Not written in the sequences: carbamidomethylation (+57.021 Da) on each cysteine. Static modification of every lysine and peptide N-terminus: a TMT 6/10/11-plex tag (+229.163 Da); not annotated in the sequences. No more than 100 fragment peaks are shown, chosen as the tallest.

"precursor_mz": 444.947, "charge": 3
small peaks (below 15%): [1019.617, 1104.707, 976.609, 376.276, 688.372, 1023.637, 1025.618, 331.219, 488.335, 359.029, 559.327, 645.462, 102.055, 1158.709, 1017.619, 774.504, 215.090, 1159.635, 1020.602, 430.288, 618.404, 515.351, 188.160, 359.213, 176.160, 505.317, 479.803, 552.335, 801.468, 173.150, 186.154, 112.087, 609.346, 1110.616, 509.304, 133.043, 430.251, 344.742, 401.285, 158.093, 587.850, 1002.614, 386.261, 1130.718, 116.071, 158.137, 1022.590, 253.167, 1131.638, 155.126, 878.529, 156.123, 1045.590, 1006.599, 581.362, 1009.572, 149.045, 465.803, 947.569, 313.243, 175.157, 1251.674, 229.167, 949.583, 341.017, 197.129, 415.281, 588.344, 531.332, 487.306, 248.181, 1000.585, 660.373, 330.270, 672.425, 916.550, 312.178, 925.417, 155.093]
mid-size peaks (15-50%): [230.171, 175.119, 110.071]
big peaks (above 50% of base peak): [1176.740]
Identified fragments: 175.12: y_1 +R | 645.46: y_3 +IK | 774.50: y_4 +E | 1002.61: y_6 +VE | 331.22: b_1 +T | 430.29: b_2 +V | 559.33: b_3 +E | 688.37: b_4 +E | 1158.71: b_6 +IK | 158.09: y_1-NH3 | 515.35: y_2-NH3 | 531.33: a_3 | 660.37: a_4 | 1130.72: a_6 | 102.06: E immonium | 112.09: R-NH3 immonium | 230.17: cleaved tag
Peptide call: TVEEIKR (near certain)
Monoisotopic mass: 1331.8178 Da | Intensity explained: 29% | Protein match: Lysophosphatidylcholine acyltransferase 1 (LPCAT1, Q8NF37) | Taxon: Homo sapiens | Measured neutral mass: 1331.819 Da | Order not shown by the fragments: I5-K6

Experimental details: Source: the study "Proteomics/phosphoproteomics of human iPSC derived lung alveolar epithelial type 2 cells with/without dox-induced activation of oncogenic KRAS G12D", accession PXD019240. The sample comes from Homo sapiens. Sample details: strain: iPSC line with NKX2-1 GFP and SFTPC tdTomato reporters; material: iPSC-derived alveolar epithelial type 2 cells; genotype: doxycycline-inducible KRAS G12D in AAVS1; extract: whole proteome; tmt mix: doxycycline vs vehicle. Proteins were proteolysed with trypsin. The mass spectrometer used for acquisition was Q Exactive HF-X. Fragment peaks have been charge-reduced to 1+ wherever their charge could be determined.